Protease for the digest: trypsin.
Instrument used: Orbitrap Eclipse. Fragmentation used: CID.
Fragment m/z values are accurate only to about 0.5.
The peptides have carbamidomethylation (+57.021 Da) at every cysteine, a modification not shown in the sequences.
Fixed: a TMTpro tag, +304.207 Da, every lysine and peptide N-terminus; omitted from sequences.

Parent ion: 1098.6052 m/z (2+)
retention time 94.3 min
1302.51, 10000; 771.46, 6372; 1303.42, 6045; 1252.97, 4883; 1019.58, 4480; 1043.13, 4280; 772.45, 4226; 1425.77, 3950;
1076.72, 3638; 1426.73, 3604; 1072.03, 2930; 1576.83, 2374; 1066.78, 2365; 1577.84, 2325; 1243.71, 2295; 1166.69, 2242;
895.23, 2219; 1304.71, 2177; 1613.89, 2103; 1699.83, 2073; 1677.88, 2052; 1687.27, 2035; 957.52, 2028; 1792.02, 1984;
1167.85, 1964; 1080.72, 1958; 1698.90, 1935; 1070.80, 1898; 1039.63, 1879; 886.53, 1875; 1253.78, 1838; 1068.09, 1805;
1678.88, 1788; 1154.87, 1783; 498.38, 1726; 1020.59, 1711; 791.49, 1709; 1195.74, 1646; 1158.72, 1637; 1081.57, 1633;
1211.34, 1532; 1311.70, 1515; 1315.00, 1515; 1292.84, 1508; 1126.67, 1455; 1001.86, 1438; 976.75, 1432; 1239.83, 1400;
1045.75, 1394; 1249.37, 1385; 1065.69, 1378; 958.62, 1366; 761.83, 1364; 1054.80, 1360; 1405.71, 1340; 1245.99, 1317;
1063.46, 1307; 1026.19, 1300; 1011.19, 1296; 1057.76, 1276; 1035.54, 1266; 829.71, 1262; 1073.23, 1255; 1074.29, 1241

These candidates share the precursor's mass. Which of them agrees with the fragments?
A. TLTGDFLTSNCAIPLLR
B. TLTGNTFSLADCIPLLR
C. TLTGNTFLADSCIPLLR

(B)
Ion types: b and y; matched: 5 for A, 15 for B and 10 for C.

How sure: almost certain, 99%
Peak labels: 498.38 y4+, 771.46 y6+, 886.53 y7+, 957.52 y8+, 1304.71 y11+, 1405.71 y12+, 1576.83 y14+, 1677.88 y15+, 791.49 b5+, 1039.63 b7+, 1126.67 b8+, 1239.83 b9+, 1425.77 b11+, 1698.90 b13+, 958.62 y8+ M+1, 1426.73 b11+ M+1, 1577.84 y14+ M+1, 1678.88 y15+ M+1, 1699.83 b13+ M+1